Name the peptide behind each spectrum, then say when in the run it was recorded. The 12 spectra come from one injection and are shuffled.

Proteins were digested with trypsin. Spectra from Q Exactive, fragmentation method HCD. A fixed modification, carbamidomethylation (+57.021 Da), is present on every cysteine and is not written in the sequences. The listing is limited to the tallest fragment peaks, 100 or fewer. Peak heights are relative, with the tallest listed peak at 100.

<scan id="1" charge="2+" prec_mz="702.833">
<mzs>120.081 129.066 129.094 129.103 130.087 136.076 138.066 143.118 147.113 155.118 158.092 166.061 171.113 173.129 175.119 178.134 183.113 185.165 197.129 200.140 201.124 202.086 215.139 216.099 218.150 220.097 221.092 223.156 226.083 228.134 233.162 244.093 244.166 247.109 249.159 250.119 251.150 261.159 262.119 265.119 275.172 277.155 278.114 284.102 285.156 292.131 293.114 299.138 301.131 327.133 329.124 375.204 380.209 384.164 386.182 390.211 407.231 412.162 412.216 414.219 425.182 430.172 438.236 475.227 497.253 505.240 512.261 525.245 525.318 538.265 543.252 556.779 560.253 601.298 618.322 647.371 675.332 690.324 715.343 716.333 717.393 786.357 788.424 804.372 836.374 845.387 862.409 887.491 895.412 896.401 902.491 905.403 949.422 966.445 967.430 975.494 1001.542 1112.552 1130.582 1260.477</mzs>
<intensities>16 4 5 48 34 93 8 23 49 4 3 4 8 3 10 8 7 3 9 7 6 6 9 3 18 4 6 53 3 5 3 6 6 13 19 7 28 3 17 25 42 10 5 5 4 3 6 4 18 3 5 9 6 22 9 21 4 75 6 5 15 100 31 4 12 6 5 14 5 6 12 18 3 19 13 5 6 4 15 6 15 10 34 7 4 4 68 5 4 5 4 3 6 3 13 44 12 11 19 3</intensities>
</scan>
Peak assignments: 147.113 -> y1 +K | 218.150 -> y2 +A | 275.172 -> y3 +G | 438.236 -> y4 +Y | 601.298 -> y5 +Y | 715.343 -> y6 +N | 862.409 -> y7 +F | 975.494 -> y8 +I | 1112.552 -> y9 +H | 556.779 -> y9++ | 293.114 -> b2 +EY | 430.172 -> b3 +H | 543.252 -> b4 +I | 690.324 -> b5 +F | 804.372 -> b6 +N | 967.430 -> b7 +Y | 129.103 -> y1-H2O | 130.087 -> y1-NH3 | 200.140 -> y2-H2O | 201.124 -> y2-NH3 | 845.387 -> y7-NH3 | 412.162 -> b3-H2O | 525.245 -> b4-H2O | 786.357 -> b6-H2O | 949.422 -> b7-H2O | 265.119 -> a2 | 129.066 -> internal GA | 221.092 -> internal YG | 223.156 -> internal HI-CO | 250.119 -> internal NY-CO | 251.150 -> internal HI | 261.159 -> internal IF | 262.119 -> internal FN | 278.114 -> internal NY | 292.131 -> internal YGA | 299.138 -> internal YY-CO | 301.131 -> internal YH | 327.133 -> internal YY | 375.204 -> internal IFN | 425.182 -> internal FNY | 512.261 -> internal HIFN | 538.265 -> internal IFNY | 120.081 -> imm. F | 136.076 -> imm. Y
First choice: EYHIFNYYGAK
Confidence in the match: 99%
RT: 67.0 min

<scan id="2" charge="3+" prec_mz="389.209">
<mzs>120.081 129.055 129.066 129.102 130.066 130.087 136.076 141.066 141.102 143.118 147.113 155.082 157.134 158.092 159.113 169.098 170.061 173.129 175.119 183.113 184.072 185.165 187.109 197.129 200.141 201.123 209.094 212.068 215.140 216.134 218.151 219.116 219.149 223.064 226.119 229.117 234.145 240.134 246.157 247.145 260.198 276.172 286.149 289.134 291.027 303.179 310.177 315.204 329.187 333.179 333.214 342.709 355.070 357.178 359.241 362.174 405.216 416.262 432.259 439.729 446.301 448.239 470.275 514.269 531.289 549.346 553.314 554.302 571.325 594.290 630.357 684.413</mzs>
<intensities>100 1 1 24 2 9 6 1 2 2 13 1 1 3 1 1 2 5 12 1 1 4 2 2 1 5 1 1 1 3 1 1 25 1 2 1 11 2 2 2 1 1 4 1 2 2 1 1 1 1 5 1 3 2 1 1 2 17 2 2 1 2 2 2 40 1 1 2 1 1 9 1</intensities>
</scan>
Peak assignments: 147.113 -> y1 +K | 234.145 -> y2 +S | 333.214 -> y3 +V | 446.301 -> y4 +I | 276.172 -> b2 +FK | 405.216 -> b3 +E | 129.102 -> y1-H2O | 130.087 -> y1-NH3 | 216.134 -> y2-H2O | 315.204 -> y3-H2O | 215.140 -> y4-NH3++ | 120.081 -> imm. F
First choice: FKEADEIVSK
Confidence in the match: 98%
RT: 26.4 min

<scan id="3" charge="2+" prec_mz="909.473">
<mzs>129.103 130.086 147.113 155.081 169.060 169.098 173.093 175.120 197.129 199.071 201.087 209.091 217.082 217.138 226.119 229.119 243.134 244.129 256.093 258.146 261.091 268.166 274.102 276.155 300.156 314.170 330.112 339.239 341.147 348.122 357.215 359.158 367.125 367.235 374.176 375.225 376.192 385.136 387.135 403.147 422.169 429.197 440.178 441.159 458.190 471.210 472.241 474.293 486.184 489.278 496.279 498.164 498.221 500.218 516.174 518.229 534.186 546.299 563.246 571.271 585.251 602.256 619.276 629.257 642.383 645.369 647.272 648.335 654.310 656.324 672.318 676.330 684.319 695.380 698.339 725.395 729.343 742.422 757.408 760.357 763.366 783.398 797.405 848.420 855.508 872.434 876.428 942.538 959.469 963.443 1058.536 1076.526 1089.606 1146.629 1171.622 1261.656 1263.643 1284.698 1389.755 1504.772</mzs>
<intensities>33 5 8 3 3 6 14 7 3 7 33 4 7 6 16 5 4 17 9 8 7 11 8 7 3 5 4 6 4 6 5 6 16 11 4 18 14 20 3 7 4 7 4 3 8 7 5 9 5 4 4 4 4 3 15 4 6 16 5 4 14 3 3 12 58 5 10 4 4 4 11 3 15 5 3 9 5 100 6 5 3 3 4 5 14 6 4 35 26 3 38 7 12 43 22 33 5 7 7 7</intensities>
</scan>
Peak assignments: 175.120 -> y1 +R | 376.192 -> y3 +SN | 489.278 -> y4 +I | 546.299 -> y5 +G | 645.369 -> y6 +V | 742.422 -> y7 +P | 855.508 -> y8 +I | 942.538 -> y9 +S | 1089.606 -> y10 +F | 1146.629 -> y11 +G | 1261.656 -> y12 +D | 1389.755 -> y13 +K | 695.380 -> y13++ | 1504.772 -> y14 +D | 201.087 -> b2 +AE | 314.170 -> b3 +I | 429.197 -> b4 +D | 672.318 -> b6 +KD | 729.343 -> b7 +G | 963.443 -> b9 +FS | 1076.526 -> b10 +I | 725.395 -> y7-NH3 | 654.310 -> b6-H2O | 173.093 -> a2 | 258.146 -> internal GIS | 357.215 -> internal IDK | 359.158 -> internal DKD | 367.235 -> internal IPVG | 472.241 -> internal IDKD
First choice: AEIDKDGFSIPVGISNR
Confidence in the match: 99%
RT: 82.3 min

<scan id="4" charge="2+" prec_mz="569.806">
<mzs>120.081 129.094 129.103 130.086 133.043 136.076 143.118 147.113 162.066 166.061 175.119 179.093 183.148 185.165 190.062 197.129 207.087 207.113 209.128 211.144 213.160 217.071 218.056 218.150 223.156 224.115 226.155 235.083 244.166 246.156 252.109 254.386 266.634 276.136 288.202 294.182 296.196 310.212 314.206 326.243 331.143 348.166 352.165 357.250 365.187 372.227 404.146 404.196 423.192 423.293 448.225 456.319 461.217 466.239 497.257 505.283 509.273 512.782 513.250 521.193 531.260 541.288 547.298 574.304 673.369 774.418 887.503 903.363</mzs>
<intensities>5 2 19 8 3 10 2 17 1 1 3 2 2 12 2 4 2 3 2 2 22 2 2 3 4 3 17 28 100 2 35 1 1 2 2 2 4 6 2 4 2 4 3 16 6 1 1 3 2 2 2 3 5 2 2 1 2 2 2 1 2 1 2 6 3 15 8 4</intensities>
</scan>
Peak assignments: 147.113 -> y1 +K | 244.166 -> y2 +P | 404.196 -> y3 +C | 461.217 -> y4 +G | 574.304 -> y5 +I | 673.369 -> y6 +V | 774.418 -> y7 +T | 887.503 -> y8 +I | 512.782 -> y9++ +H | 252.109 -> b2 +NH | 466.239 -> b4 +IT | 448.225 -> b8++ | 129.103 -> y1-H2O | 130.086 -> y1-NH3 | 226.155 -> y2-H2O | 235.083 -> b2-NH3 | 348.166 -> b3-NH3 | 547.298 -> b5-H2O | 224.115 -> a2 | 185.165 -> internal VI-CO | 213.160 -> internal VI | 296.196 -> internal ITV-H2O | 314.206 -> internal ITV | 331.143 -> internal IGC | 133.043 -> imm. C(cam)
First choice: NHITVIGCPK
Confidence in the match: 99%
RT: 22.1 min

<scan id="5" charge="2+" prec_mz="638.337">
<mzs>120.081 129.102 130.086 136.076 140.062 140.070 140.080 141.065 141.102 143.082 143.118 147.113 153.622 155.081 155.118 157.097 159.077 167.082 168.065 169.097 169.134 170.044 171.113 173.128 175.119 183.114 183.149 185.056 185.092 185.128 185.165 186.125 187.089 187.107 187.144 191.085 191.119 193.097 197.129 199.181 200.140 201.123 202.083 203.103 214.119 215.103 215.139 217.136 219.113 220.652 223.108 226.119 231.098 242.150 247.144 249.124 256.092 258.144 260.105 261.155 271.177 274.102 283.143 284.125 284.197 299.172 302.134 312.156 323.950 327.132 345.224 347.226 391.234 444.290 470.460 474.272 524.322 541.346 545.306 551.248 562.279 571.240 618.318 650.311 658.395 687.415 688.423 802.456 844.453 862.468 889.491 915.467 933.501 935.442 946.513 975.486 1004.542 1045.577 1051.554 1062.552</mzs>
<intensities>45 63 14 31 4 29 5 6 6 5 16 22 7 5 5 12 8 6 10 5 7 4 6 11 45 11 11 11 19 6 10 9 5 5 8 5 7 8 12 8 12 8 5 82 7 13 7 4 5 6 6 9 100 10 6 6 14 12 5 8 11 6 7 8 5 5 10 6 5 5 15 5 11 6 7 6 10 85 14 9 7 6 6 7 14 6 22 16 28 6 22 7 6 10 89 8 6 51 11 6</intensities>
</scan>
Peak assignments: 175.119 -> y1 +R | 345.224 -> y3 +GL | 444.290 -> y4 +V | 541.346 -> y5 +P | 688.423 -> y6 +F | 802.456 -> y7 +N | 889.491 -> y8 +S | 946.513 -> y9 +G | 1045.577 -> y10 +V | 231.098 -> b2 +TE | 271.177 -> y2-NH3 | 524.322 -> y5-NH3 | 312.156 -> b3-H2O | 571.240 -> b6-NH3 | 203.103 -> a2 | 129.102 -> internal VG-CO | 143.118 -> internal GL-CO | 157.097 -> internal VG | 169.134 -> internal PV-CO | 171.113 -> internal GL | 197.129 -> internal PV | 202.083 -> internal SN | 120.081 -> imm. F
First choice: TEVGSNFPVGLR
Confidence in the match: 99%
RT: 67.9 min

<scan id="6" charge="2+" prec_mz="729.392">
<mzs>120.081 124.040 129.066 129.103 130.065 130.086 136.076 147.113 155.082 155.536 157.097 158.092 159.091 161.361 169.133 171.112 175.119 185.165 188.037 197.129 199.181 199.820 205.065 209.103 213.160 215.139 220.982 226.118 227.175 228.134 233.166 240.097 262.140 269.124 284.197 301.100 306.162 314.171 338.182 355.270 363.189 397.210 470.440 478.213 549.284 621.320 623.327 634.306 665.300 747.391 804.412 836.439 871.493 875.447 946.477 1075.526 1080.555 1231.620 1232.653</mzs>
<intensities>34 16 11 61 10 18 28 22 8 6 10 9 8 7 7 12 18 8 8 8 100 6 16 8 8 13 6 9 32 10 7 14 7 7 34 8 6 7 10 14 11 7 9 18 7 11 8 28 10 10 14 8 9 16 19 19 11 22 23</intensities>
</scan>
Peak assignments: 147.113 -> y1 +K | 262.140 -> y2 +D | 363.189 -> y3 +T | 478.213 -> y4 +D | 634.306 -> y6 +GV | 747.391 -> y7 +L | 804.412 -> y8 +G | 875.447 -> y9 +A | 946.477 -> y10 +A | 1075.526 -> y11 +E | 1231.620 -> y13 +GV | 227.175 -> b2 +LI | 284.197 -> b3 +G | 129.103 -> y1-H2O | 130.086 -> y1-NH3 | 199.181 -> a2 | 129.066 -> internal AG | 157.097 -> internal GV | 171.112 -> internal IG | 228.134 -> internal GLG
First choice: LIGVEAAGLGVDTDK
Confidence in the match: 90%
RT: 75.4 min

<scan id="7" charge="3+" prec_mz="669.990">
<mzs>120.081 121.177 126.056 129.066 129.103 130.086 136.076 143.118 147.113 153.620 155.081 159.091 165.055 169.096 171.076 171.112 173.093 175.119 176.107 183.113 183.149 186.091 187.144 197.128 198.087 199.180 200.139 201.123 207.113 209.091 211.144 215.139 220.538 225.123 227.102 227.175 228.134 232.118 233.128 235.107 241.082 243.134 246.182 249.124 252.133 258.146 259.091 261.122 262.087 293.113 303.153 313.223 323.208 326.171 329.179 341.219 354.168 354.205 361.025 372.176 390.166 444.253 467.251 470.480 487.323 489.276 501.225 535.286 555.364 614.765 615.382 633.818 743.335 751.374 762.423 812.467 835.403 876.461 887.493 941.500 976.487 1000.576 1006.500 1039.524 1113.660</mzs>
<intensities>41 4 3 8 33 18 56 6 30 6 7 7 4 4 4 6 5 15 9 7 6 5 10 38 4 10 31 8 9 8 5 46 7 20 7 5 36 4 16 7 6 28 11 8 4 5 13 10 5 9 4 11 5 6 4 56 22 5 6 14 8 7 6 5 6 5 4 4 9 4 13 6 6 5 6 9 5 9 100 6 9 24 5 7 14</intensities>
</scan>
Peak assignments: 147.113 -> y1 +K | 246.182 -> y2 +V | 487.323 -> y4 +QL | 615.382 -> y6 +GA | 762.423 -> y7 +M(ox) | 876.461 -> y8 +N | 243.134 -> b2 +EI | 372.176 -> b3 +E | 129.103 -> y1-H2O | 130.086 -> y1-NH3 | 812.467 -> y8-CH4SO | 941.500 -> y9-CH4SO | 225.123 -> b2-H2O | 354.168 -> b3-H2O | 467.251 -> b4-H2O | 215.139 -> a2 | 341.219 -> internal QLV | 390.166 -> internal EPY | 136.076 -> imm. Y
First choice: EIELEEPYENM(ox)GAQLVK
Confidence in the match: 99%
RT: 86.5 min

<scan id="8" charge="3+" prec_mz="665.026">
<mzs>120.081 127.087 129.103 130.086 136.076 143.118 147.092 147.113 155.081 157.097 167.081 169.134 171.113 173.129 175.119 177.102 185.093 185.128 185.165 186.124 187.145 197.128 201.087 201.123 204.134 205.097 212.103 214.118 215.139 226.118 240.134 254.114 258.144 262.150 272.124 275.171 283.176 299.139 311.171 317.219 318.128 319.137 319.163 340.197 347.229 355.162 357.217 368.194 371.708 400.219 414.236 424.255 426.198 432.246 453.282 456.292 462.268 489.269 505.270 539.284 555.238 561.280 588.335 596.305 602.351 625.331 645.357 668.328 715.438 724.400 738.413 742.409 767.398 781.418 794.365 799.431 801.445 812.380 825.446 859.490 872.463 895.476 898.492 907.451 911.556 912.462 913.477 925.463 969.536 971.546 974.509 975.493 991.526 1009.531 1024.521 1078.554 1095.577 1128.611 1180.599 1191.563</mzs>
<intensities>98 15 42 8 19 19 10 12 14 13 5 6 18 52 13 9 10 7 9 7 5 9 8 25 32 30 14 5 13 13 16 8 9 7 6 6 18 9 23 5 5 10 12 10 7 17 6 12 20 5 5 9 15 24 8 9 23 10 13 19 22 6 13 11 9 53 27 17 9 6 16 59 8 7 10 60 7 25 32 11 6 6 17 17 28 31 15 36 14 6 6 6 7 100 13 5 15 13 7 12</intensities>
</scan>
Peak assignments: 147.113 -> y1 +K | 204.134 -> y2 +G | 319.163 -> y3 +D | 432.246 -> y4 +I | 588.335 -> y6 +GV | 645.357 -> y7 +G | 742.409 -> y8 +P | 371.708 -> y8++ | 799.431 -> y9 +G | 400.219 -> y9++ | 898.492 -> y10 +V | 969.536 -> y11 +A | 258.144 -> b2 +EK | 812.380 -> b7 | 925.463 -> b8 +I | 1095.577 -> b10 +VA | 781.418 -> b16++ | 895.476 -> b18++ +ID | 129.103 -> y1-H2O | 130.086 -> y1-NH3 | 186.124 -> y2-H2O | 414.236 -> y4-H2O | 724.400 -> y8-H2O | 240.134 -> b2-H2O | 794.365 -> b7-H2O | 907.451 -> b8-H2O | 539.284 -> b10-H2O++ | 212.103 -> internal GPG | 214.118 -> internal GGV | 311.171 -> internal VGPG | 355.162 -> internal PQE | 424.255 -> internal PGGVI | 426.198 -> internal PQEA | 555.238 -> internal PQEAE | 668.328 -> internal PQEAEI
First choice: EKPQEAEIVAVGPGGVIDGK
Confidence in the match: 99%
RT: 68.5 min

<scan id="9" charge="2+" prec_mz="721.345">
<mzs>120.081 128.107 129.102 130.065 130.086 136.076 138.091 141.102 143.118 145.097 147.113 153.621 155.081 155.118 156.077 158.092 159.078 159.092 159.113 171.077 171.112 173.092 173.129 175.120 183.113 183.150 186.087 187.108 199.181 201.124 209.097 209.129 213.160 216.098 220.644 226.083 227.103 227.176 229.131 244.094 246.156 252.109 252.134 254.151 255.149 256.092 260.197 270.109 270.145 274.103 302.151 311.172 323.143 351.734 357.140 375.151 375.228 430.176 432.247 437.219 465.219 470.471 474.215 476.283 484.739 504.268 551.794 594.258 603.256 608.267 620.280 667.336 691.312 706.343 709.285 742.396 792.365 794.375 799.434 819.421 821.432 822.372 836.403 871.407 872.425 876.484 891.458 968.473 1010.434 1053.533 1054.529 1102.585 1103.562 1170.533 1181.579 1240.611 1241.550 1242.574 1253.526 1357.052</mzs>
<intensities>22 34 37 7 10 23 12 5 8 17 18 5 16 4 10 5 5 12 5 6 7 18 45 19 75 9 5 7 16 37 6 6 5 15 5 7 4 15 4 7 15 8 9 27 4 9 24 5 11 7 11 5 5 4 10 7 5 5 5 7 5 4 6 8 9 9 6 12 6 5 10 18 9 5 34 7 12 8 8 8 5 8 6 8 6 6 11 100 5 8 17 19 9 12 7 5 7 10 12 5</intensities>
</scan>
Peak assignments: 147.113 -> y1 +K | 260.197 -> y2 +I | 375.228 -> y3 +D | 504.268 -> y4 +E | 667.336 -> y5 +Y | 871.407 -> y7 +GF | 968.473 -> y8 +P | 484.739 -> y8++ | 1170.533 -> y10 +SD | 1241.550 -> y11 +A | 201.124 -> b2 +VT | 474.215 -> b5 +ASD | 129.102 -> y1-H2O | 130.086 -> y1-NH3 | 183.113 -> b2-H2O | 254.151 -> b3-H2O | 173.129 -> a2 | 256.092 -> internal ASD-H2O | 270.109 -> internal DPG | 274.103 -> internal ASD | 302.151 -> internal PGF | 357.140 -> internal SDPG | 375.151 -> internal TASD | 594.258 -> internal PGFYE | 709.285 -> internal PGFYED | 120.081 -> imm. F | 136.076 -> imm. Y
First choice: VTASDPGFYEDIK
Confidence in the match: 99%
RT: 67.9 min

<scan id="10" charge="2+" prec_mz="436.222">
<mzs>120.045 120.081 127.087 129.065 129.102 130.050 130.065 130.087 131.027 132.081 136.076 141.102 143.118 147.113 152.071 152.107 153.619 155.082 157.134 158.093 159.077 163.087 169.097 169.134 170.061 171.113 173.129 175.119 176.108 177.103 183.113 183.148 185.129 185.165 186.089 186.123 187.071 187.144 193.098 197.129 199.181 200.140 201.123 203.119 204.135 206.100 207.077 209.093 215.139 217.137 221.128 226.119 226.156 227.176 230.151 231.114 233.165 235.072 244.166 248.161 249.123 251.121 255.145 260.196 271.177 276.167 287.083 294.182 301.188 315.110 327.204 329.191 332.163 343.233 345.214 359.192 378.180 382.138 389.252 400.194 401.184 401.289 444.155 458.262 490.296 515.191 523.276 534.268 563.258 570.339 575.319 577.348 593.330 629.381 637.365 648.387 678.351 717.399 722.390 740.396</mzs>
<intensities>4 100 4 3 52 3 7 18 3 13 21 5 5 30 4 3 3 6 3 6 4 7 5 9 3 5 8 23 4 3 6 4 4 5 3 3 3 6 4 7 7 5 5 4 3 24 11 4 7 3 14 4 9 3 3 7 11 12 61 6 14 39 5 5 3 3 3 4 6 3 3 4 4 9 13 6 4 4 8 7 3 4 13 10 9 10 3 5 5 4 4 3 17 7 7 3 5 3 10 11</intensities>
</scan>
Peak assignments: 147.113 -> y1 +K | 244.166 -> y2 +P | 345.214 -> y3 +T | 593.330 -> y5 +TF | 740.396 -> y6 +F | 129.102 -> y1-H2O | 130.087 -> y1-NH3 | 226.156 -> y2-H2O | 327.204 -> y3-H2O | 575.319 -> y5-H2O | 722.390 -> y6-H2O | 251.121 -> a2 | 120.081 -> imm. F
First choice: MFTFTPK
Confidence in the match: 98%
RT: 54.7 min

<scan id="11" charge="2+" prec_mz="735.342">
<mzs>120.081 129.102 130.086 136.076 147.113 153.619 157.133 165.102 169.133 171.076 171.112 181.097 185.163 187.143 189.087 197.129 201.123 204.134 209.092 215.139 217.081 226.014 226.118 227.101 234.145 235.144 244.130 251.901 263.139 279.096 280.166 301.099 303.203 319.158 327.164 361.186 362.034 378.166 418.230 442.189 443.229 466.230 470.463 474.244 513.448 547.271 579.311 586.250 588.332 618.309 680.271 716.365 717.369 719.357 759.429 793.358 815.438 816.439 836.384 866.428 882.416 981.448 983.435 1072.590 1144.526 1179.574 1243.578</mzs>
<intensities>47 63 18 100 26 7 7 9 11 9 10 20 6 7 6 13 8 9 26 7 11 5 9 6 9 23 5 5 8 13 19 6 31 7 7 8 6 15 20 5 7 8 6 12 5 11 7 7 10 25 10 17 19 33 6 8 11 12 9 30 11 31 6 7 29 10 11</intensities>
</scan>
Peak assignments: 147.113 -> y1 +K | 303.203 -> y3 +GV | 418.230 -> y4 +D | 547.271 -> y5 +E | 618.309 -> y6 +A | 719.357 -> y7 +T | 866.428 -> y8 +F | 981.448 -> y9 +D | 1144.526 -> y10 +Y | 1243.578 -> y11 +V | 227.101 -> b2 +EP | 129.102 -> y1-H2O | 130.086 -> y1-NH3 | 209.092 -> b2-H2O | 586.250 -> b5-H2O | 169.133 -> internal PV-CO | 197.129 -> internal PV | 235.144 -> internal VY-CO | 263.139 -> internal VY | 279.096 -> internal YD | 378.166 -> internal VYD | 120.081 -> imm. F | 136.076 -> imm. Y
First choice: EPVYDFTAEDGVK
Confidence in the match: 99%
RT: 71.3 min

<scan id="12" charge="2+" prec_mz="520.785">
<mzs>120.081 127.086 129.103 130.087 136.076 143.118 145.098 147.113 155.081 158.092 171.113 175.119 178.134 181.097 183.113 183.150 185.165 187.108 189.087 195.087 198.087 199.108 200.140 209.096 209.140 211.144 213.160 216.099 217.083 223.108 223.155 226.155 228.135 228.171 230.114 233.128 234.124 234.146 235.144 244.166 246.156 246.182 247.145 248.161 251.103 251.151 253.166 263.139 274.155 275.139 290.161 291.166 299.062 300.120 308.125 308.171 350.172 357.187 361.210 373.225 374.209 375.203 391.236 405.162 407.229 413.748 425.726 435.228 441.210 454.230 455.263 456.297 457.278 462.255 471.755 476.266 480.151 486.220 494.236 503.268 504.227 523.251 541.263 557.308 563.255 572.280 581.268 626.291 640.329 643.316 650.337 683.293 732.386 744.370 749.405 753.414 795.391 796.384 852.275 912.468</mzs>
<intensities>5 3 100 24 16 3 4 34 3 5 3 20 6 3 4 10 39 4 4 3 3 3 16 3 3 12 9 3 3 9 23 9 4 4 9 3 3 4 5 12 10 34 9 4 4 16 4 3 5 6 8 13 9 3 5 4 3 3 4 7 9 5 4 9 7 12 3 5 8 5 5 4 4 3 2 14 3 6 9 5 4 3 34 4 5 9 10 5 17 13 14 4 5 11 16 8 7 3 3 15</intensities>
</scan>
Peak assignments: 147.113 -> y1 +K | 246.182 -> y2 +V | 361.210 -> y3 +D | 462.255 -> y4 +T | 650.337 -> y6 +ST | 749.405 -> y7 +V | 375.203 -> y7++ | 912.468 -> y8 +Y | 391.236 -> b3 +KYV | 290.161 -> b5++ +ST | 795.391 -> b7 +TD | 129.103 -> y1-H2O | 130.087 -> y1-NH3 | 228.171 -> y2-H2O | 732.386 -> y7-NH3 | 274.155 -> b2-H2O | 275.139 -> b2-NH3 | 373.225 -> b3-H2O | 374.209 -> b3-NH3 | 350.172 -> internal YVS | 405.162 -> internal STTD | 136.076 -> imm. Y
First choice: KYVSTTDVK
Confidence in the match: 99%
RT: 9.0 min